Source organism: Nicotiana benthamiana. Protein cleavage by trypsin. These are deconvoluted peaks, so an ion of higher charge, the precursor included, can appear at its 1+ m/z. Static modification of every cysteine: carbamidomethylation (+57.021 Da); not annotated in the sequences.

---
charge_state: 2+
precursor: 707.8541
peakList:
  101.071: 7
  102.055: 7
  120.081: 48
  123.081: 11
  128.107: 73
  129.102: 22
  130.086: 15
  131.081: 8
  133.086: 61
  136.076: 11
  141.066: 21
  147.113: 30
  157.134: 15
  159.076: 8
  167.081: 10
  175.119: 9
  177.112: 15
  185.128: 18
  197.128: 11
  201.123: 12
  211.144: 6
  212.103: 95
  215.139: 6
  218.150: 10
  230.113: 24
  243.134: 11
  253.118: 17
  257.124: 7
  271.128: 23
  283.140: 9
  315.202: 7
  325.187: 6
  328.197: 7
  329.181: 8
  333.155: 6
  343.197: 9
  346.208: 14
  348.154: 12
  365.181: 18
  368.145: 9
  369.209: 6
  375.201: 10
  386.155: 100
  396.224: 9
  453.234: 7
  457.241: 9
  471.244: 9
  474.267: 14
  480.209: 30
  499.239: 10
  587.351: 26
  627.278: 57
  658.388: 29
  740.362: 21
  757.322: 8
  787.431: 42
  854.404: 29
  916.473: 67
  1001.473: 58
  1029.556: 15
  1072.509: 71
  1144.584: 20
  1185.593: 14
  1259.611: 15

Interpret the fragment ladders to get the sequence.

The neutral mass is 1413.694 Da for the 2+ precursor at m/z 707.8541.

y ladder from the C-terminus, baseline water + proton = 19.018:
y1 147.113: +128.095 = K
y? 365.181: +218.068 = possibly A + M(+15.99), or M + S (order not shown)
y? 480.209: +115.028 = D
y? 627.278: +147.069 = F
y? 740.362: +113.084 = L/I
y? 854.404: +114.042 = N
y? 1001.473: +147.069 = F
y? 1072.509: +71.036 = A
y? 1185.593: +113.084 = L/I
Going from the last y ion to the whole peptide (MH+): 229.11 = possibly Q + T (order not shown)

With a proton (1.007) as the starting point, the b ladder from the N-terminus reads:
b2 159.076: +158.069 = possibly A + S, or G + T (order not shown)
b3 230.113: +71.037 = A
b4 343.197: +113.084 = L/I

That gives [158.069]ALAFNLFD[218.068]K; these steps do not settle the rest. Mass does not tell L from I, so L stands for either.

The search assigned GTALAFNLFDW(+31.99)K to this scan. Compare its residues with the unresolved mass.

158.069 = GT (calculated 158.069)
218.068 = W(+31.99) (calculated 218.069)
Total: 1413.693 Da calculated, 1413.694 Da from the precursor.

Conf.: good, 90%
Ions assigned: 147.113: y1; 365.181: y2; 480.209: y3; 627.278: y4; 740.362: y5; 854.404: y6; 1001.473: y7; 1072.509: y8; 1185.593: y9; 159.076: b2; 230.113: b3; 343.197: b4; 129.102: y1-H2O; 130.086: y1-NH3; 348.154: y2-NH3; 141.066: b2-H2O; 212.103: b3-H2O; 325.187: b4-H2O; 396.224: b5-H2O; 131.081: a2; 315.202: a4; 157.134: int AL-CO; 185.128: int AL; 333.155: int AFN; 375.201: int FNL; 120.081: imm(F)